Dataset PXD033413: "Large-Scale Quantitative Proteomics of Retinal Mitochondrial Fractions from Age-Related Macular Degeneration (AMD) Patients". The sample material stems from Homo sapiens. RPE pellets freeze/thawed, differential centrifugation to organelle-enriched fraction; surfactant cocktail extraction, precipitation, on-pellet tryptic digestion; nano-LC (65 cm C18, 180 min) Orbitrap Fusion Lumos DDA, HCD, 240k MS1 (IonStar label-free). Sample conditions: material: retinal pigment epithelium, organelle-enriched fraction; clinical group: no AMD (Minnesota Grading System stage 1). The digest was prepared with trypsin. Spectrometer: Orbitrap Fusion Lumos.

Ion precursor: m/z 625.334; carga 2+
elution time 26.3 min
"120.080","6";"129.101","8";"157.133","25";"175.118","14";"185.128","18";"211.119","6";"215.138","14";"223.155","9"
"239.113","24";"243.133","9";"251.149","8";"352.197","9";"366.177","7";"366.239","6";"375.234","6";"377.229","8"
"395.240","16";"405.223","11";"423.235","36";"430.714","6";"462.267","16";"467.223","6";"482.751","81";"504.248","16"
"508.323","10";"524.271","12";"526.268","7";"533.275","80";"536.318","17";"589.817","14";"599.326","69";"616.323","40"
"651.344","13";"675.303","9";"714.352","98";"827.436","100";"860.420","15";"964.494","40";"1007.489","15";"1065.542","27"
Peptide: ALTHIDHSLSR [99%]
Matched intensity: 84%
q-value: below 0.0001
Source protein: Methionine--tRNA ligase, cytoplasmic (MARS1, P56192)
Observed mass: 1248.653 Da
Residues the ladder does not order: L9-S10
Annotation: 175.118 (y1) | 375.234 (y3) | 462.267 (y4) | 599.326 (y5) | 714.352 (y6) | 827.436 (y7) | 964.494 (y8) | 482.751 (y8++) | 1065.542 (y9) | 533.275 (y9++) | 589.817 (y10++) | 185.128 (b2) | 423.235 (b4) | 536.318 (b5) | 651.344 (b6) | 524.271 (y9-H2O++) | 405.223 (b4-H2O) | 157.133 (a2) | 395.240 (a4) | 508.323 (a5) | 211.119 (TH-CO internal) | 215.138 (LT internal) | 223.155 (HI-CO internal) | 239.113 (TH internal) | 251.149 (HI internal) | 352.197 (LTH internal) | 366.177 (HID internal) | 467.223 (THID internal)